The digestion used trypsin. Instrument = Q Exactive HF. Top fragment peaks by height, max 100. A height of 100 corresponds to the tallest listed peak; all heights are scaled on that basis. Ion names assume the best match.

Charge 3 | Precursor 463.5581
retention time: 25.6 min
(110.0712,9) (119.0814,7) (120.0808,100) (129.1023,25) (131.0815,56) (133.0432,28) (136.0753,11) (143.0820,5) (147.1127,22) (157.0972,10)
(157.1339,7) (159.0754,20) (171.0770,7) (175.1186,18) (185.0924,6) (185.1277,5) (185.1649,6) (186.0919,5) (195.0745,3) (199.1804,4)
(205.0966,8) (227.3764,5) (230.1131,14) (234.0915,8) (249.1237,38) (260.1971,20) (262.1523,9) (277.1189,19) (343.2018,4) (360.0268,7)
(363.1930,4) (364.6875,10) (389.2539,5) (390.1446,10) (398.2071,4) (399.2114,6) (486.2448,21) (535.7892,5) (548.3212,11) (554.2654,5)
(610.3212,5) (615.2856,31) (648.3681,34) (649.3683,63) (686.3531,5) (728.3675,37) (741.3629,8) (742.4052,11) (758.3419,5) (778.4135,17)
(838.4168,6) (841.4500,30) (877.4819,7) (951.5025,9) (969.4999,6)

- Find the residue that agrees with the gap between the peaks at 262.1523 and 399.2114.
  Gap of 137.0591 observed, consistent with residue mass 137.0589 for histidine (H).

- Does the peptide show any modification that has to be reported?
  Yes, it carries carbamidomethylation on C3.

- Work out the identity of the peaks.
  175.12 y1 +R; 262.15 y2 +S; 399.21 y3 +H; 486.24 y4 +S; 615.29 y5 +E; 728.37 y6 +L; 364.69 y6++; 841.45 y7 +I; 969.50 y8 +Q; 535.79 y9++ +T; 159.08 b2 +SA; 951.50 y8-H2O; 131.08 a2; 390.14 int C[Carbamidomethyl]TQ; 110.07 immonium H; 133.04 immonium C(cam)

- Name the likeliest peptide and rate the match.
  SAC[Carbamidomethyl]TQILESHSR, 0.99